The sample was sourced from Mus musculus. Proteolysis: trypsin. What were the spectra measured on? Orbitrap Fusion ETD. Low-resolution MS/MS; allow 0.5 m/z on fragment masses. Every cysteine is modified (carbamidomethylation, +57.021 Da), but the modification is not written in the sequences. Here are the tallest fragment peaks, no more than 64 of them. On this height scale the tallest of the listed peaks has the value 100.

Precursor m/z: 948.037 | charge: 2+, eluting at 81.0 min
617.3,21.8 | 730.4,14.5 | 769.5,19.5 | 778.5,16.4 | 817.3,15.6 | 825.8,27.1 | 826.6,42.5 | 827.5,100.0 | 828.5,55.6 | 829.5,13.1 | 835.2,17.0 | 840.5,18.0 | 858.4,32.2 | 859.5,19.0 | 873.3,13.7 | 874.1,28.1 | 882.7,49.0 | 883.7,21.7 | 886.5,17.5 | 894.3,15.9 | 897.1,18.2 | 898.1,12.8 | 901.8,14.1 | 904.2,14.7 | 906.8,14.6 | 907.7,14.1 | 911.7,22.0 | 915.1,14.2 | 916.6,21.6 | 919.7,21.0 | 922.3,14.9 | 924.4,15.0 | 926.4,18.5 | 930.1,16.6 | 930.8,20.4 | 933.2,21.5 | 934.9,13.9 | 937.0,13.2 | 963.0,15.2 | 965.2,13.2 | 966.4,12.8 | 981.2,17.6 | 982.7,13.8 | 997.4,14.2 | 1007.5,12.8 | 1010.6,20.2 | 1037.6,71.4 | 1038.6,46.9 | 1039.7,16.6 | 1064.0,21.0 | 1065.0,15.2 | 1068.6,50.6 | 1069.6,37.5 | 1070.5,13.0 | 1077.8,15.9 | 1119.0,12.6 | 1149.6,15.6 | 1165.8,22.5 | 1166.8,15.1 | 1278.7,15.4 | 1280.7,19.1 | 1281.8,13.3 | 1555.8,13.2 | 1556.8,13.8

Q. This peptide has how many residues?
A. Peptide length = 17 residues.

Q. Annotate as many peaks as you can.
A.
* 617.3 = y5
* 730.4 = y6 or b7
* 778.5 = y14^2
* 827.5 = y7
* 828.5 = y7 13C
* 840.5 = b8-H2O
* 858.4 = b8
* 859.5 = b8 13C
* 882.7 = b16^2 or y16-H2O^2
* 1037.6 = y9
* 1038.6 = y9 13C
* 1068.6 = b10
* 1069.6 = b10 13C
* 1165.8 = y10
* 1166.8 = y10 13C
* 1278.7 = b12
* 1280.7 = y11
* 1281.8 = y11 13C
* 1555.8 = y14
* 1556.8 = y14 13C

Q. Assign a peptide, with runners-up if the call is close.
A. LLISGMDQPLPLRTDLI - 99%

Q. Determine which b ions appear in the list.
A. b8, b10 and b12.